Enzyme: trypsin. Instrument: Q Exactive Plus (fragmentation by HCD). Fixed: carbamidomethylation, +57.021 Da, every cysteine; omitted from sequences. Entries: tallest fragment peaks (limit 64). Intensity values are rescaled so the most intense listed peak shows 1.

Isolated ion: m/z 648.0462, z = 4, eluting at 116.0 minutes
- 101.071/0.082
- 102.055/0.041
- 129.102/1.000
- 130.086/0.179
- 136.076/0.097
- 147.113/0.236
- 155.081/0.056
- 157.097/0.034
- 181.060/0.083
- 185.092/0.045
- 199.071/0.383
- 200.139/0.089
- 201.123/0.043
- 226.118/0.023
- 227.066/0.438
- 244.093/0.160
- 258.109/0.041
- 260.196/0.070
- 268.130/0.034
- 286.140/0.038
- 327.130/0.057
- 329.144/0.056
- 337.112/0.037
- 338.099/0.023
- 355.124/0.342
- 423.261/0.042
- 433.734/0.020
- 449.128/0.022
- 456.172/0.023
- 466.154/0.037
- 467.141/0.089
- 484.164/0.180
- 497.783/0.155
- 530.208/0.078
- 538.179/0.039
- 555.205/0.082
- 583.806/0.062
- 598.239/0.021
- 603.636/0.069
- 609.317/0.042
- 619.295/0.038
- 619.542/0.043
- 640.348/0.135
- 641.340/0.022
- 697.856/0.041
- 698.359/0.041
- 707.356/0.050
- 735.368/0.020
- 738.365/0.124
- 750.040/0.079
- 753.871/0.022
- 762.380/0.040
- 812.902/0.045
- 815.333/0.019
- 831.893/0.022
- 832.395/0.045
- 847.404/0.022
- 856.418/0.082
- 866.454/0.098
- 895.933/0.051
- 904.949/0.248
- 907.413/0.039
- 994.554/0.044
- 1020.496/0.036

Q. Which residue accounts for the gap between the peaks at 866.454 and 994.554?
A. Gap of 128.100 observed, consistent with residue mass 128.095 for lysine (K).

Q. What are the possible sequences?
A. (ac)-S(ph)DQEAKPSTEDLGDKKEGEYIK
Estimated confidence: confident, 99%

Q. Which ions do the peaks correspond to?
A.
147.113: y1+
260.196: y2+
423.261: y3+
609.317: y5+
738.365: y6+
866.454: y7+
433.734: y7++
994.554: y8+
497.783: y8++
583.806: y10++
640.348: y11++
697.856: y12++
762.380: y13++
812.902: y14++
856.418: y15++
904.949: y16++
603.636: y16+++
129.102: y1-H2O+
130.086: y1-NH3+
753.871: y13-NH3++
847.404: y15-H2O++
895.933: y16-H2O++
227.066: b2-H3PO4+
355.124: b3-H3PO4+
484.164: b4-H3PO4+
555.205: b5-H3PO4+
157.097: int PS-CO
185.092: int PS
200.139: int AK
244.093: int DQ
258.109: int QE
268.130: int PST-H2O
286.140: int PST
329.144: int QEA
530.208: int PSTED
101.071: immonium Q
102.055: immonium E
136.076: immonium Y
698.359: y12++ isotope